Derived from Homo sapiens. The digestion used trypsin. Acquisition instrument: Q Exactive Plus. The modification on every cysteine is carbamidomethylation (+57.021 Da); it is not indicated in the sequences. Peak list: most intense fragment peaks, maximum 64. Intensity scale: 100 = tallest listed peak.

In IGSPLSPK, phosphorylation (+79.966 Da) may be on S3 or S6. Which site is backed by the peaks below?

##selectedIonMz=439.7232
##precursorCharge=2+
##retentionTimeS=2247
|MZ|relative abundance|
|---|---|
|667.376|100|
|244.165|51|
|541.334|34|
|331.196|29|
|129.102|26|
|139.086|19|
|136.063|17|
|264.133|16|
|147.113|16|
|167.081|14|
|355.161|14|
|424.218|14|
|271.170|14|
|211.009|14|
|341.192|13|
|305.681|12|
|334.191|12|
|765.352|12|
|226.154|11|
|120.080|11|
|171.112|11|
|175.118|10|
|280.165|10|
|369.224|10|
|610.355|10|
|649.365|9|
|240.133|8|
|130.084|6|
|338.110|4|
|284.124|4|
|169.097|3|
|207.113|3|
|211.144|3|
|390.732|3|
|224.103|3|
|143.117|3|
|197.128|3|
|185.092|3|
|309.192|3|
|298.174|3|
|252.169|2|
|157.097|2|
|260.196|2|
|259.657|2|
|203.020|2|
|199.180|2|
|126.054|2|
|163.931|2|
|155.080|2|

The modification resides on S3; written in full, IGS[Phospho]PLSPK. Judged by y5++ at 271.170, y3 at 331.196 and y5 at 541.334, the fit is to S3 and not to S6.

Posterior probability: 0.99
Labelled peaks:
y1-H2O	129.10
y1-NH3	130.08
a2	143.12
y1	147.11
int. SP-CO	157.10
int. SP-H2O	167.08
b2	171.11
int. SP	185.09
int. PL	211.14
y2-H2O	226.15
b3-H3PO4	240.13
y2	244.17
y5++	271.17
int. PLS-H2O	280.17
int. PLS	298.17
y6-H3PO4++	305.68
y3	331.20
y7-H3PO4++	334.19
b3	338.11
prec-H3PO4++	390.73
y5	541.33
y6-H3PO4	610.36
y7-H3PO4	667.38
y7	765.35